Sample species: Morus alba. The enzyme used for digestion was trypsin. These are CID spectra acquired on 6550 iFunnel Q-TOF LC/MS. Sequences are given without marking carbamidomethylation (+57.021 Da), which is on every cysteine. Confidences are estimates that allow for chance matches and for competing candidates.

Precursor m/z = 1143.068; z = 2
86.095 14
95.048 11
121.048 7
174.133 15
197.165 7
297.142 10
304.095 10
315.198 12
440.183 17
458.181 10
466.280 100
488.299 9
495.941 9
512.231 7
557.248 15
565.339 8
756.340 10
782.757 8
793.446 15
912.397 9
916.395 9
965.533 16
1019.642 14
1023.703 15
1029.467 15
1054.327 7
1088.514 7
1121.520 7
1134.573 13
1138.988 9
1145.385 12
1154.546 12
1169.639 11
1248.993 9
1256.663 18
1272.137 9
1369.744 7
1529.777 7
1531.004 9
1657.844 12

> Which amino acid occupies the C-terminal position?
Arginine (R).

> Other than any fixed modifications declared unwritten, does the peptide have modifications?
No modification to report.

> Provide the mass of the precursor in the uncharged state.
2284.121 Da, i.e. (m/z − 1.00728) × 2.

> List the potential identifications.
{"VGEGDVAQCISGFTALDVPPPR": "99%"}

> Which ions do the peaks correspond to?
imm L/I at 86.095, b5-18 at 440.183, b5 at 458.181, y4 at 466.280, b6 at 557.248, y5 at 565.339, b8 at 756.340, y7 at 793.446, b9 at 916.395, y9 at 965.533, b10 at 1029.467, precursor-17^2 at 1134.573, y11 at 1169.639, y12 at 1256.663, y13 at 1369.744, y14 at 1529.777, y15 at 1657.844

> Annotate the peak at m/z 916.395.
m/z 916.395 represents b9, namely the first 9 residues (VGEGDVAQC), charge 1+.